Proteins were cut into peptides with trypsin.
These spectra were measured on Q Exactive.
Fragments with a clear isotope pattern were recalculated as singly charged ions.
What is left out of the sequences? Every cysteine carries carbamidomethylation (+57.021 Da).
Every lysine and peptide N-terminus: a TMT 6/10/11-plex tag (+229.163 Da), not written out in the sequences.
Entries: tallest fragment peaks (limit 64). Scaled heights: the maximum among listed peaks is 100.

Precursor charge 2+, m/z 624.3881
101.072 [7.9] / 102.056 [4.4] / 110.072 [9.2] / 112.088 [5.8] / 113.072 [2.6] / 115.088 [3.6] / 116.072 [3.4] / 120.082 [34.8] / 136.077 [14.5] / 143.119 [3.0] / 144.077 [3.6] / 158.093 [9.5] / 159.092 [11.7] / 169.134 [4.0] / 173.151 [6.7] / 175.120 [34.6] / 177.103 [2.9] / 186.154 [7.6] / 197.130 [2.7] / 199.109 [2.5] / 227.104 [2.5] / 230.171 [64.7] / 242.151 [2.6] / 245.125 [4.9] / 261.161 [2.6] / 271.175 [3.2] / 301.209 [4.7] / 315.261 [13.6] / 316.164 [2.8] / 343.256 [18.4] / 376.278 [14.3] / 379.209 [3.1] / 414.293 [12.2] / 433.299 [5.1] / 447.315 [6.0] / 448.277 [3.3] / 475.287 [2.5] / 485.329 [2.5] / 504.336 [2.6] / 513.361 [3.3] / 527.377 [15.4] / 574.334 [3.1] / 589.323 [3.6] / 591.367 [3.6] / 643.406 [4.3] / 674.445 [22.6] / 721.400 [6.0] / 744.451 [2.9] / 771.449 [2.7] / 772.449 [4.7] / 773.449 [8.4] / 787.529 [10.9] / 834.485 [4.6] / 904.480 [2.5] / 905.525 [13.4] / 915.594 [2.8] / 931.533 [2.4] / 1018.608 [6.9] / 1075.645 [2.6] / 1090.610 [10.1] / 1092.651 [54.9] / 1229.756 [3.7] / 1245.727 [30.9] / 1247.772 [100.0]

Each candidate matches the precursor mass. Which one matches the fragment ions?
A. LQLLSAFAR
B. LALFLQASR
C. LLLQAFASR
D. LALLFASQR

B, sequence LALFLQASR.

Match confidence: confident, 99%
Ions assigned: 1247.772 p, 230.171 cleaved tag, 120.082 F immonium, 175.120 y1, 674.445 b4, 343.256 b1, 527.377 b3, 315.261 a1, 905.525 y8, 414.293 b2, 787.529 b5, 158.093 y1-17, 101.072 Q immonium, 721.400 y6, 112.088 R-17 immonium, 245.125 y2-17, 834.485 y7, 574.334 y5, 316.164 y3-17, 915.594 b6